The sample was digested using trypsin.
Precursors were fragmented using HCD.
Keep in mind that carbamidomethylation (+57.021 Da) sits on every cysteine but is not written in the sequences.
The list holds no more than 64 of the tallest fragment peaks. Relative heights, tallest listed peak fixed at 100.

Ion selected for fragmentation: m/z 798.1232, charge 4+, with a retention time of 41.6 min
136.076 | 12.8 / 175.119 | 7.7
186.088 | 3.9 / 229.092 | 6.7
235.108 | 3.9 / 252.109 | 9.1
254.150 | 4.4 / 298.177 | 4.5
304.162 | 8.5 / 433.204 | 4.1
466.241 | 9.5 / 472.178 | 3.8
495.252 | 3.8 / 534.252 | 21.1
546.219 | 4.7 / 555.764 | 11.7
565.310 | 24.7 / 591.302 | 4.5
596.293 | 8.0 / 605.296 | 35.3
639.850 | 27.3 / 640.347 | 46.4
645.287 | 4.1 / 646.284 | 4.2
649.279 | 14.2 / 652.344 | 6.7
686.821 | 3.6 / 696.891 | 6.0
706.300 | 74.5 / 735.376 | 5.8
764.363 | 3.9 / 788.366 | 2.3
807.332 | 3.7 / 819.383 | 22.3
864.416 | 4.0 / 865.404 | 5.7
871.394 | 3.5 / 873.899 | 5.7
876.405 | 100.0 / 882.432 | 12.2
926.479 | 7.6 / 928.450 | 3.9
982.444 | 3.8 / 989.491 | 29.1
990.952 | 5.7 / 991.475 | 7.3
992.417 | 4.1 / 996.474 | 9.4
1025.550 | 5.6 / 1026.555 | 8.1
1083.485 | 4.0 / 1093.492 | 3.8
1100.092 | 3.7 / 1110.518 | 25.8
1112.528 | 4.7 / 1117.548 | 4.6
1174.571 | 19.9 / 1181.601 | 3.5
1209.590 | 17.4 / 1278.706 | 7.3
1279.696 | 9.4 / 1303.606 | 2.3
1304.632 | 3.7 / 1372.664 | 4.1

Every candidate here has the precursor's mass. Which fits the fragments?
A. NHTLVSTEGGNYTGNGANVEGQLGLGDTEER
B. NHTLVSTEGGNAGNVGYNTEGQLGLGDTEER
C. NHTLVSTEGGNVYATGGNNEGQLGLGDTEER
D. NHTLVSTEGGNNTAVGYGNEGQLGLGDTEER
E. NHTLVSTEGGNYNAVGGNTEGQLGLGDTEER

Choice C (NHTLVSTEGGNVYATGGNNEGQLGLGDTEER).

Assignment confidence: very high, 99%
Peak labels: 175.12 [y1]; 304.16 [y2]; 433.20 [y3]; 534.25 [y4]; 649.28 [y5]; 706.30 [y6]; 819.38 [y7]; 876.41 [y8]; 989.49 [y9]; 495.25 [y9^2+]; 1117.55 [y10]; 1174.57 [y11]; 1303.61 [y12]; 873.90 [y17^2+]; 990.95 [y19^2+]; 252.11 [b2]; 466.24 [b4]; 565.31 [b5]; 652.34 [b6]; 882.43 [b8]; 996.47 [b10]; 1110.52 [b11]; 555.76 [b11^2+]; 1209.59 [b12]; 605.30 [b12^2+]; 1372.66 [b13]; 686.82 [b13^2+]; 982.44 [y19-NH3^2+]; 735.38 [b7-H2O]; 864.42 [b8-H2O]; 865.40 [b8-NH3]; 1093.49 [b11-NH3]; 596.29 [b12-H2O^2+]; 764.36 [b15-NH3^2+]; 186.09 [internal GQ]; 229.09 [internal NN]; 235.11 [internal YA]; 136.08 [imm(Y)]